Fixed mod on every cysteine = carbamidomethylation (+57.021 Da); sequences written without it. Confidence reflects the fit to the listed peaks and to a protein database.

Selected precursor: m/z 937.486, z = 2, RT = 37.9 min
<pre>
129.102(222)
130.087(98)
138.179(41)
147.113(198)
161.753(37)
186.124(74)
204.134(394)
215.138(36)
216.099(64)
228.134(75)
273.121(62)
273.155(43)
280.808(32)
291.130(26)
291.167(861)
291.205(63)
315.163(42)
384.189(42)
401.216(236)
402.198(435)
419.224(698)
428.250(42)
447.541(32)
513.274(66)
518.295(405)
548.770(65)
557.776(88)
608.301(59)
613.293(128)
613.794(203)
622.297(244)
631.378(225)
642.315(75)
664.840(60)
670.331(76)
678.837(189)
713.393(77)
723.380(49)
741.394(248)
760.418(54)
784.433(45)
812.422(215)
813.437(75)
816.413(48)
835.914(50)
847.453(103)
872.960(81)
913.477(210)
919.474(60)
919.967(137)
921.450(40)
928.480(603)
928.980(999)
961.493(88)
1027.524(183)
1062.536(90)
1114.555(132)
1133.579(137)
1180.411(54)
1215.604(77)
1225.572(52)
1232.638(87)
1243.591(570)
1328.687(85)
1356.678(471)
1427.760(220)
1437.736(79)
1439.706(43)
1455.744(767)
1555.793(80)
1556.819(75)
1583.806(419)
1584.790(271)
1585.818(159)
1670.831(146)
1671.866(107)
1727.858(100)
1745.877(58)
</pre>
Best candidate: ELNREVATNSELVQSGK (high)
Modifications: none
Molecular formula: C77H132N24O30
Monoisotopic mass: 1872.9541 Da
Backbone bonds with an ion: 15 of 16
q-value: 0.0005
Termini: one end was not made by the enzyme
Stretches of unproven order: N3-R4
Fragment annotation: 129.102 is y1-H2O, 130.087 is y1-NH3, 147.113 is y1, 186.124 is y2-H2O, 204.134 is y2, 215.138 is a2, 216.099 is int(TN), 228.134 is int(LN), 273.121 is int(QSG), 273.155 is y3-H2O, 291.167 is y3, 401.216 is y4-H2O, 402.198 is y4-NH3, 419.224 is y4, 428.250 is int(LVQS), 513.274 is b4, 518.295 is y5, 548.770 is b10-H2O²⁺, 557.776 is b10²⁺, 613.293 is b11-H2O²⁺, 613.794 is b11-NH3²⁺, 622.297 is b11²⁺, 631.378 is y6, 642.315 is b5, 670.331 is b12-NH3²⁺, 678.837 is b12²⁺, 713.393 is a6, 723.380 is b6-H2O, 741.394 is b6, 760.418 is y7, 784.433 is a7, 812.422 is b7, 816.413 is y15²⁺, 835.914 is b15²⁺, 847.453 is y8, 872.960 is y16²⁺, 913.477 is b8, 928.480 is parent-H2O²⁺, 928.980 is parent-NH3²⁺, 961.493 is y9, 1027.524 is b9, 1062.536 is y10, 1114.555 is b10, 1133.579 is y11, 1215.604 is y12-NH3, 1225.572 is b11-H2O, 1232.638 is y12, 1243.591 is b11, 1328.687 is a12, 1356.678 is b12, 1437.736 is b13-H2O, 1455.744 is b13, 1583.806 is b14, 1670.831 is b15, 1727.858 is b16

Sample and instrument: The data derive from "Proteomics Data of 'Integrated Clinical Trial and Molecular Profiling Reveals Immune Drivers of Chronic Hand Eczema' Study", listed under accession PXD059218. Source species: Homo sapiens. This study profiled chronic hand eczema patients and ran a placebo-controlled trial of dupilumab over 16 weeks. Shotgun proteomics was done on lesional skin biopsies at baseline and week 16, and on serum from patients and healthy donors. Conditions of this sample: material: skin. enzyme=trypsin. MS/MS on Orbitrap Exploris 480, fragmentation by HCD.